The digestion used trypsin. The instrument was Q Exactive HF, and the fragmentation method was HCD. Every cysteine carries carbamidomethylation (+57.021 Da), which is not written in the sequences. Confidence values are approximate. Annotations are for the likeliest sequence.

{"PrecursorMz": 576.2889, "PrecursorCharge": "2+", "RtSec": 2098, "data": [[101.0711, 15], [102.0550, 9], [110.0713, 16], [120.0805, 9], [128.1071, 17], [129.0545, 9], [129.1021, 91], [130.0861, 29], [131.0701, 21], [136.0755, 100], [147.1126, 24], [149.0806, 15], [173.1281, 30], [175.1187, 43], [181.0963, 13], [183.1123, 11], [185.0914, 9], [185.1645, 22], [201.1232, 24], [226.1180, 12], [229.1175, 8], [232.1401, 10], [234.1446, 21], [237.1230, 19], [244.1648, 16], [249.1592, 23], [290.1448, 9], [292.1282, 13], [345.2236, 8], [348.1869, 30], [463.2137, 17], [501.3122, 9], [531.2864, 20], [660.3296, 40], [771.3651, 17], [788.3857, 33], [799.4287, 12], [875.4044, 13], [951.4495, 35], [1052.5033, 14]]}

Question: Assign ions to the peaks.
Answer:
- imm. Q, 101.0711
- imm. E, 102.0550
- imm. Y, 136.0755
- a2, 173.1281
- y1, 175.1187
- b2-H2O, 183.1123
- b2, 201.1232
- y2, 290.1448
- int(YQ), 292.1282
- y4, 531.2864
- y5, 660.3296
- y6-NH3, 771.3651
- y6, 788.3857
- y7, 951.4495
- y8, 1052.5033

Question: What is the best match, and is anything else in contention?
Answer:
#1 VTYQELQDR - 99%